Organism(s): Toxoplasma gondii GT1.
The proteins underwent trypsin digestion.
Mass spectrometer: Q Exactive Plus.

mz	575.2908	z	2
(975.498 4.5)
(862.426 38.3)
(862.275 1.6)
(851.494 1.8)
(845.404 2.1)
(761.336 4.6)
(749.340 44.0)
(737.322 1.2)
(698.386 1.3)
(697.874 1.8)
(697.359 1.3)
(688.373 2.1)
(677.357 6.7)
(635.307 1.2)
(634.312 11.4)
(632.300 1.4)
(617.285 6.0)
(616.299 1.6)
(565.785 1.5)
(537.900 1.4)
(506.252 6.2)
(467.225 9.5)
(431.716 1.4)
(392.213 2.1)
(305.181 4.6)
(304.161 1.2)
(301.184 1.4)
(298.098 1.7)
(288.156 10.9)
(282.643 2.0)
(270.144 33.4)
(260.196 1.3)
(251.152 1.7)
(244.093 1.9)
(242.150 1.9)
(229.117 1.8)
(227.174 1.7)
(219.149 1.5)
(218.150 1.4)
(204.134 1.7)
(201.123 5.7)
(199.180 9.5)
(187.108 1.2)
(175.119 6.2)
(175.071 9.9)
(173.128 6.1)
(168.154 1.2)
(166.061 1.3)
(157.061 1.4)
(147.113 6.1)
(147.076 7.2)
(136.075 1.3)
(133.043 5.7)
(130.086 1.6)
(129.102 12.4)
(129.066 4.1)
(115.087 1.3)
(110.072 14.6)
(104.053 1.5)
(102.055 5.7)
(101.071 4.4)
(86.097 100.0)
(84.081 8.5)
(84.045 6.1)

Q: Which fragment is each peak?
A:
* 84.045 = imm. Q-17
* 84.081 = imm. K-17
* 86.097 = imm. L/I
* 101.071 = imm. Q
* 129.102 = y1-18
* 130.086 = y1-17
* 147.076 = a2
* 147.113 = y1
* 157.061 = b2-18
* 175.071 = b2
* 199.180 = int. IL-28
* 201.123 = y2-17
* 218.150 = y2
* 227.174 = int. IL
* 229.117 = int. LD
* 244.093 = int. DQ
* 270.144 = b3-18
* 288.156 = b3
* 305.181 = y3
* 392.213 = y4
* 431.716 = y8^2+
* 506.252 = y5
* 616.299 = y6-18
* 617.285 = y6-17
* 634.312 = y6
* 749.340 = y7
* 845.404 = b8
* 862.426 = y8

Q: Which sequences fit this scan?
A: SSILDQNSSAK (high, 99%)

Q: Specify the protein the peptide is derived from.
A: BOS complex subunit NCLN (TGGT1_231130, S7V256), residues 523 to 533.

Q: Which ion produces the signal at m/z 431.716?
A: The peak at m/z 431.716 belongs to y8^2+, i.e. the last 8 residues (LDQNSSAK), charge 2+.

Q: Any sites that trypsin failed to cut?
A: Missed sites: 0.